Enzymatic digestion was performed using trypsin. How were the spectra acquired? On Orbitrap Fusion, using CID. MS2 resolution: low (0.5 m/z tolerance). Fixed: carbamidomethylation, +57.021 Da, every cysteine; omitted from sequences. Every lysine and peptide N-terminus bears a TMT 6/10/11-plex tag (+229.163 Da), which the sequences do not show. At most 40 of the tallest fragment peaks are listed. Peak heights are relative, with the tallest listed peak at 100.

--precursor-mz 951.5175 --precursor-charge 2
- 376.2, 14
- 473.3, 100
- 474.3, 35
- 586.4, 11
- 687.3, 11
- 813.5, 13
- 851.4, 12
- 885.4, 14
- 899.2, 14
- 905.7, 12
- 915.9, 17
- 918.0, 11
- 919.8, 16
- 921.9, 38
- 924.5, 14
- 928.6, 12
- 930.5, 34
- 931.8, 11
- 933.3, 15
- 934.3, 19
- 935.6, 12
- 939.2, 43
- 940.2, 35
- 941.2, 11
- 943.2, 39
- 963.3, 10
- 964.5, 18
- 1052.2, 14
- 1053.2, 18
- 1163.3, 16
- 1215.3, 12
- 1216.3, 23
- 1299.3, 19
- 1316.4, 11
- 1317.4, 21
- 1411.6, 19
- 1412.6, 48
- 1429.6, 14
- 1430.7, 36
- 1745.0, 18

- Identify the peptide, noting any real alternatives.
  ENSTYDLYTIPK 99%

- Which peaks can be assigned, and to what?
  376.2 -> y1, 473.3 -> y2, 474.3 -> y2 isotope, 586.4 -> y3, 687.3 -> y4, 939.2 -> b6, 963.3 -> y6, 1215.3 -> b8, 1316.4 -> b9, 1411.6 -> b10-H2O or y10-H2O, 1412.6 -> b10-NH3 or y10-NH3, 1429.6 -> b10 or y10

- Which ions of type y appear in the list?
  y1, y2, y3, y4 and y6.

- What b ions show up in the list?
  b6, b8 and b9.